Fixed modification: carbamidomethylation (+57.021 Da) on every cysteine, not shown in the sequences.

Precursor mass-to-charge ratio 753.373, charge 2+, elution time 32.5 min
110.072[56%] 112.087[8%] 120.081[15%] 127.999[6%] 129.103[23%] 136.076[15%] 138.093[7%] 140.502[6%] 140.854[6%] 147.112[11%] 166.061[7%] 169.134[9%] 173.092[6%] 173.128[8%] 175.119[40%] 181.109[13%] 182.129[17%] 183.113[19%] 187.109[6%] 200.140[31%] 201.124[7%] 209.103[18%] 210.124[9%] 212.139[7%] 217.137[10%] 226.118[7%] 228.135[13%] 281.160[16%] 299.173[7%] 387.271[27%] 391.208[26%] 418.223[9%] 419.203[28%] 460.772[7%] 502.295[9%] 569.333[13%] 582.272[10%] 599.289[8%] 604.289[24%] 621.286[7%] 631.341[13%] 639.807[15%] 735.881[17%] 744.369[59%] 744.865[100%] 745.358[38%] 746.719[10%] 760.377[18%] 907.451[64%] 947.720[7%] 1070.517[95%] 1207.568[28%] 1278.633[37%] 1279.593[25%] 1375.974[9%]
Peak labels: y(1) +R (175.119), y(3) +VL (387.271), y(4) +D (502.295), y(5) +E (631.341), y(6) +E (760.377), y(7) +F (907.451), y(8) +Y (1070.517), y(9) +H (1207.568), y(9)++ (604.289), y(10) +A (1278.633), y(10)++ (639.807), b(2) +QV (228.135), b(3) +A (299.173), b(5) +HY (599.289), b(2)-H2O (210.124), b(3)-H2O (281.160), b(4)-H2O (418.223), b(4)-NH3 (419.203), b(5)-NH3 (582.272), a(2) (200.140), parent-H2O++ (744.369), parent-NH3++ (744.865), int(AH-CO) (181.109), int(AH) (209.103), immonium H (110.072), immonium R-NH3 (112.087), immonium F (120.081), immonium Y (136.076)
Match: QVAHYFEEDVLR (prob. 99%)
Share of listed intensity explained: 71%
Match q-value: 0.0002
Organism: Anaerostipes caccae
Precursor neutral mass: 1504.731 Da
Residues whose order the peaks leave open: Q1-V2, V10-L11

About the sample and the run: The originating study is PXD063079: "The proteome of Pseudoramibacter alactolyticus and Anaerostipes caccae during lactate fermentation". The study's record names Anaerostipes caccae and Pseudoramibacter alactolyticus. Experimental condition: material: cells; time: mid-exponential phase. The digestion used trypsin. Recorded with HCD fragmentation (instrument: Q Exactive).